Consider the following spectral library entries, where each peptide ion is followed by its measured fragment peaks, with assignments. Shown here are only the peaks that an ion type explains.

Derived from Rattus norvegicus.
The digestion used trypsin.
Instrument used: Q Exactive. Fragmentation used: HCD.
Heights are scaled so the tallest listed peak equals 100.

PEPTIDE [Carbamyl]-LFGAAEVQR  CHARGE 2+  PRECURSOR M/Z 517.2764
157.097, 20 b1
157.109, 1 y1-H2O
158.093, 6 y1-NH3
175.119, 16 y1
201.086, 1 internal AE
205.098, 10 internal FG
228.133, 2 internal VQ
276.134, 4 internal FGA
286.152, 3 b2-H2O
303.177, 2 y2
304.165, 13 b2
329.146, 2 internal GAAE
361.187, 16 b3
385.220, 4 y3-NH3
402.247, 13 y3
428.211, 1 internal AEVQ
531.287, 15 y4
585.293, 2 y5-NH3
602.325, 40 y5
673.363, 22 y6
713.359, 2 b7-H2O
730.384, 100 y7
877.452, 54 y8
Posterior probability: 90%